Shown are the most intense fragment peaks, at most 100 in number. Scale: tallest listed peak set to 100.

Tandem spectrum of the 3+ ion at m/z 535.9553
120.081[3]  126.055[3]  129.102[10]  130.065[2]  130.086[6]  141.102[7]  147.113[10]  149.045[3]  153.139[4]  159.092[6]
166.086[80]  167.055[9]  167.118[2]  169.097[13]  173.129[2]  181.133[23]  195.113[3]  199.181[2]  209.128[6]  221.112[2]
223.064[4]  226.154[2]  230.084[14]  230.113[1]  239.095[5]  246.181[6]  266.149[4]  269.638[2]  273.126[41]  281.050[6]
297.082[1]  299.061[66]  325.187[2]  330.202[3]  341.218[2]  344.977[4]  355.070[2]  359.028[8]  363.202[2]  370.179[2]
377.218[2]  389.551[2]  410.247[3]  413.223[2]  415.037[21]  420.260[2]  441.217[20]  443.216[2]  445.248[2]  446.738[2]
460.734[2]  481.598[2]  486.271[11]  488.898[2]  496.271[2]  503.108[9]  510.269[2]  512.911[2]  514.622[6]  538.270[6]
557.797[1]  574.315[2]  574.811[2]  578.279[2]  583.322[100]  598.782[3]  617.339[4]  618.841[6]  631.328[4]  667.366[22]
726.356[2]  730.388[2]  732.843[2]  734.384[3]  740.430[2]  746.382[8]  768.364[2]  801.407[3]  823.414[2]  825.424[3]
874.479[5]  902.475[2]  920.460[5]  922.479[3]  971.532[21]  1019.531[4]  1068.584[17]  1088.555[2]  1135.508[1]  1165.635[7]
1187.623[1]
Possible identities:
1. (+42.01)-VMPAPPPKENAWVK	high, 99%
Calculated mass: 1604.8385 Da
Precursor error: +3.5 ppm
Backbone bonds with an ion: 10 of 13
Organism: Homo sapiens
Order not shown by the fragments: V1-M2, N10-W12
Assigned peaks: 129.102 is y1-H2O, 130.086 is y1-NH3, 141.102 is internal PA-CO, 147.113 is y1, 159.092 is Imm-W, 167.118 is internal PP-CO, 169.097 is internal PA, 195.113 is internal PP, 226.154 is internal PK, 246.181 is y2, 266.149 is internal PAP, 273.126 is b2, 363.202 is internal PAPP, 370.179 is b3, 413.223 is a4, 420.260 is internal PPPK, 441.217 is b4, 445.248 is y12+++, 486.271 is y8++, 538.270 is b5, 574.315 is y10-H2O++, 574.811 is y10-NH3++, 583.322 is y10++, 617.339 is y5, 618.841 is y11++, 667.366 is y12++, 726.356 is internal PKENAW, 746.382 is y6, 874.479 is y7, 971.532 is y8, 1068.584 is y9, 1165.635 is y10

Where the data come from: The sample material stems from Homo sapiens. Recorded for this sample: strain: A549; material: cells; treatment: TNF-alpha; extract: FLAG-TNF receptor complex pull-down, in-gel digestion; method: SILAC labelling; fraction: 4. The peptides come from proteins digested with trypsin. These are HCD spectra.